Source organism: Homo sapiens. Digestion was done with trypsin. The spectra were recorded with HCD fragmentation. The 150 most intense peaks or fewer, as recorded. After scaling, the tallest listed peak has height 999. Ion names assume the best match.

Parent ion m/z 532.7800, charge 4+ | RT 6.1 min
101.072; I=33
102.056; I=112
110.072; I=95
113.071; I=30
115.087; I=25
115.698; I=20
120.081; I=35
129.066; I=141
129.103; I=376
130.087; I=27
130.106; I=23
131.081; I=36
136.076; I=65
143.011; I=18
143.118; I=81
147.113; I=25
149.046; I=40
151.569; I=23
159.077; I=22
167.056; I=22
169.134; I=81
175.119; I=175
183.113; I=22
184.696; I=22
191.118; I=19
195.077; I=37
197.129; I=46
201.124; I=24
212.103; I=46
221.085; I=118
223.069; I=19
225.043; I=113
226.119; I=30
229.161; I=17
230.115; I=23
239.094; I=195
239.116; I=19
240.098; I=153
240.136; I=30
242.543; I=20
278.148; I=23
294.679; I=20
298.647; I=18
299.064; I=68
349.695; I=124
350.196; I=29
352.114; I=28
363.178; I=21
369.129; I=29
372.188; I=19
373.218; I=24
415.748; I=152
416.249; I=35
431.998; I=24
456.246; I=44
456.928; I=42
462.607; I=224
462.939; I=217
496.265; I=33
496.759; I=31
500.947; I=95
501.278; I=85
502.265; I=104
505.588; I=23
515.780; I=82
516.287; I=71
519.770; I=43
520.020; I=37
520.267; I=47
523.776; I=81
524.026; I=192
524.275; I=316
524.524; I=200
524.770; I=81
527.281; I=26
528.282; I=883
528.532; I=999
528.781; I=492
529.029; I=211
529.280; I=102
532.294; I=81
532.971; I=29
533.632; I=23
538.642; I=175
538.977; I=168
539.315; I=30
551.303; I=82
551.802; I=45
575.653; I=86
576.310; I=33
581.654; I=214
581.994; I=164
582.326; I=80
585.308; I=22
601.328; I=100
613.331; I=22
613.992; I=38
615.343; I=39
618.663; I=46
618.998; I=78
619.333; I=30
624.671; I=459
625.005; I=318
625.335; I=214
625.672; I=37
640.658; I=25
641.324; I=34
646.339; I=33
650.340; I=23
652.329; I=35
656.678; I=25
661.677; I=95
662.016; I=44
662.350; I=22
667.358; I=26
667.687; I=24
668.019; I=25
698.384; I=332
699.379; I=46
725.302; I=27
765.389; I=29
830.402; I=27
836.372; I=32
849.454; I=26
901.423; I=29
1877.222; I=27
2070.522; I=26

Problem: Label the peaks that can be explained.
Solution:
* 101.072 = a1
* 102.056 = immonium E
* 175.119 = y1
* 239.116 = b2-H2O
* 294.679 = y4(2+)
* 415.748 = y6(2+)
* 416.249 = y6(2+) isotope
* 462.607 = y11(3+)
* 462.939 = y11(3+) isotope
* 500.947 = y12(3+)
* 501.278 = y12(3+) isotope
* 515.780 = y8(2+)
* 516.287 = y8(2+) isotope
* 528.282 = p-H2O(4+)
* 528.532 = p-NH3(4+)
* 528.781 = p-NH3(4+) isotope
* 529.029 = p-NH3(4+) 2nd isotope
* 529.280 = p-NH3(4+) 3rd isotope
* 538.642 = y13(3+)
* 538.977 = y13(3+) isotope
* 539.315 = y13(3+) 2nd isotope
* 551.303 = y9(2+)
* 551.802 = y9(2+) isotope
* 581.654 = y14(3+)
* 581.994 = y14(3+) isotope
* 582.326 = y14(3+) 2nd isotope
* 585.308 = b10(2+)
* 615.343 = y10(2+)
* 624.671 = y15(3+)
* 625.005 = y15(3+) isotope
* 625.335 = y15(3+) 2nd isotope
* 625.672 = y15(3+) 3rd isotope
* 667.358 = y16(3+)
* 667.687 = y16(3+) isotope
* 668.019 = y16(3+) 2nd isotope
* 699.379 = y5-H2O
* 725.302 = b6-H2O

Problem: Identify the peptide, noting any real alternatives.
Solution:
1. QQEELDRKAAELERKER: good, 90%